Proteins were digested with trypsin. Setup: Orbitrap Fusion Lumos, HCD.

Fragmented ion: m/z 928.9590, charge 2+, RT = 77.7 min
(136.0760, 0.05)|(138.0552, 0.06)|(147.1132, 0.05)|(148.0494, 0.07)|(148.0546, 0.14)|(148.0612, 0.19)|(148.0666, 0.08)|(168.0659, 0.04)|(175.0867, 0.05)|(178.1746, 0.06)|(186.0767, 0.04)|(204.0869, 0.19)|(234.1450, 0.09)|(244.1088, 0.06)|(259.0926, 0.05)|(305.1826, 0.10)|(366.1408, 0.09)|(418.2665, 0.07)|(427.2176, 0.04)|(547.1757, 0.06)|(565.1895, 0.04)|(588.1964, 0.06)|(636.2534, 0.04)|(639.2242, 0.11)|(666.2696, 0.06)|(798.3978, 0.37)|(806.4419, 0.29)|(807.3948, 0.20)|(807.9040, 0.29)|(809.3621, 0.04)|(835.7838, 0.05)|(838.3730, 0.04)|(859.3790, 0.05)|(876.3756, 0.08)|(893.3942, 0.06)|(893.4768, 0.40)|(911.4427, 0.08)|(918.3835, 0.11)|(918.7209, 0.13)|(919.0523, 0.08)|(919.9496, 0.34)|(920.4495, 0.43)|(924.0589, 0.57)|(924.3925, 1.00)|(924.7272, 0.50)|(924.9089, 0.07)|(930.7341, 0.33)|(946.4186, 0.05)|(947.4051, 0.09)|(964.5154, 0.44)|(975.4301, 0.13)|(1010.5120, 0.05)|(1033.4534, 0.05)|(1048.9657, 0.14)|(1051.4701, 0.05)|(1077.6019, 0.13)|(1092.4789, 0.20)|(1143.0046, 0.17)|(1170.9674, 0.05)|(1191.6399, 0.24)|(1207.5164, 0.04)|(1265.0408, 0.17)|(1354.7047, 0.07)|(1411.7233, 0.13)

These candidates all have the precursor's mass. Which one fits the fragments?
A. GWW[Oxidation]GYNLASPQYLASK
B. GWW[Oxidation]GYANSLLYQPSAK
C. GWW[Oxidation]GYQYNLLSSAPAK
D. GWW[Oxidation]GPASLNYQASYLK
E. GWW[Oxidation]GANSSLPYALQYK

A, namely GWW[Oxidation]GYNLASPQYLASK.

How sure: high, 90%
Peak labels: 136.08: immonium Y, 147.11: y1, 234.15: y2, 244.11: b2, 305.18: y3, 418.27: y4, 666.27: b5, 798.40: y14-H2O^2, 806.44: y7, 876.38: b7-NH3, 893.39: b7, 893.48: y8, 919.95: precursor-H2O^2, 920.45: precursor-NH3^2, 946.42: b8-H2O, 947.41: b8-NH3, 964.52: y9, 1033.45: b9-H2O, 1051.47: b9, 1077.60: y10, 1191.64: y11, 1354.70: y12, 1411.72: y13